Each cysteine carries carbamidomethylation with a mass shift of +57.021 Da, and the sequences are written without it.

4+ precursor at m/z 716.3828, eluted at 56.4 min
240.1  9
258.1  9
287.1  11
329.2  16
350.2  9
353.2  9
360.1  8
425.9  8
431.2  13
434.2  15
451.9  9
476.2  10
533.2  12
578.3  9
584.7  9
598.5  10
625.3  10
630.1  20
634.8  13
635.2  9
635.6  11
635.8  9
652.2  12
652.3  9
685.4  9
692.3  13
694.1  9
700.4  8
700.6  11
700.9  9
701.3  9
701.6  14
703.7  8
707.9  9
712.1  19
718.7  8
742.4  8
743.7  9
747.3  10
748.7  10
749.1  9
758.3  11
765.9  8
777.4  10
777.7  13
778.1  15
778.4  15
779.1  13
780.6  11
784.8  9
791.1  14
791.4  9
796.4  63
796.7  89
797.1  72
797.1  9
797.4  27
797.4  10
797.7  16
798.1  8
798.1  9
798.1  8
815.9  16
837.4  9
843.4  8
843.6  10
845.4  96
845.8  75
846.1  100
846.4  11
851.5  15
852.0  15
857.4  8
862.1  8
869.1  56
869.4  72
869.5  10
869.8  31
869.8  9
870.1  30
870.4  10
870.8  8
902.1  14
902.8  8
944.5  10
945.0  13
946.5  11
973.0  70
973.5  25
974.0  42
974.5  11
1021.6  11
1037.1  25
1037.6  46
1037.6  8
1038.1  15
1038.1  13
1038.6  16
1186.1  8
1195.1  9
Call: GTVAFGSGLQGWAFTLVRFARMYAKK
P(correct): 0.99
PTMs: none
Chemical formula: C134H204N36O32S
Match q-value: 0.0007
Precursor neutral mass: 2861.502 Da
Order not shown by the fragments: G1-V3, S7-L9, F14-L16, V17-A20, R21-K26
Fragment ions:
y22^3: 845.4
y23^3: 869.4
y16^2: 973.0
y6: 796.4
y17^2: 1037.6
p-H2O^4: 712.1
y13^2: 815.9
b4: 329.2
y14^2: 851.5
b6: 533.2
b16^2: 797.4
b5: 476.2
y15^2: 944.5
b3-H2O: 240.1

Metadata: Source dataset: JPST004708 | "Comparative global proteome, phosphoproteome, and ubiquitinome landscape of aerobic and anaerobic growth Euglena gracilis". The material is from Euglena gracilis. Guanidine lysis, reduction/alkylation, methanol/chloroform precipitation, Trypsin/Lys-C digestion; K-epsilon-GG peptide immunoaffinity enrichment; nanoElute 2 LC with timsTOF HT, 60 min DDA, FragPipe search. The sample: strain: NIES-48; material: cells; treatment: aerobic; medium: nitrogen-free modified Cramer-Myers medium pH 3.5; extract: K-epsilon-GG ubiquitin remnant peptide enrichment; method: timsTOF HT, 60 min gradient, DDA. Proteolytic enzyme: trypsin. Fragment masses are of low resolution, good to about 0.5 m/z.